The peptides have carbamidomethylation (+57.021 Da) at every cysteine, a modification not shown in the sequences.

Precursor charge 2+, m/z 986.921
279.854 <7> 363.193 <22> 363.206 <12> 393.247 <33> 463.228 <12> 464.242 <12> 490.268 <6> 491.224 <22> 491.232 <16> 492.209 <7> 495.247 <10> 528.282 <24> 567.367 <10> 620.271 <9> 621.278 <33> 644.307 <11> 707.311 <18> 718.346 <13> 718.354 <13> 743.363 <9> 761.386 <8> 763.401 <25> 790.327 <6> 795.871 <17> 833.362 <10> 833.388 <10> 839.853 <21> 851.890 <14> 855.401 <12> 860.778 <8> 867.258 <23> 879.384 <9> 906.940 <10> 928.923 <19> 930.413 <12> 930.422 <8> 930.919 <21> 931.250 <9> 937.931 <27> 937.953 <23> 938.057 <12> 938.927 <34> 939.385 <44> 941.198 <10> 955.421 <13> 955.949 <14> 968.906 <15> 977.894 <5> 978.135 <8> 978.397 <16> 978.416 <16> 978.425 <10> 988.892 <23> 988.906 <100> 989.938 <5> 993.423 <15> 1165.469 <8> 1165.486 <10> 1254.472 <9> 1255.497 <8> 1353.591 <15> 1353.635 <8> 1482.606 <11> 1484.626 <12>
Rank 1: S[Phospho]PLIESTANM[Oxidation]DNNQSQK
Match probability: 0.98
Intensity explained: 24%
Cleavages seen: 9 of 16
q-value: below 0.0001
Source protein: Protein phosphatase 1 regulatory subunit 12A (PPP1R12A, O14974)
Position in protein: 299-315
Neutral mass: 1971.827 Da
Order not shown by the fragments: S1-I4, Q14-K17
Peak labels:
ion	m/z
b4-H3PO4	393.25
a4	463.23
y4	490.27
b4	491.22
b5	620.27
b6	707.31
y6	718.35
b7-H2O	790.33
y7	833.39
b8	879.38
precursor-H3PO4^2	937.93
precursor-NH3^2	978.40
b9	993.42
y10	1165.49
b11	1255.50
y12	1353.59
y13	1482.61

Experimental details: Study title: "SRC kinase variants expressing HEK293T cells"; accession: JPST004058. This sample is of Homo sapiens origin. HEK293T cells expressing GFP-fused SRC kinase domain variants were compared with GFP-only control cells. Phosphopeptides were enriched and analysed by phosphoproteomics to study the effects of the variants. Protease used: trypsin.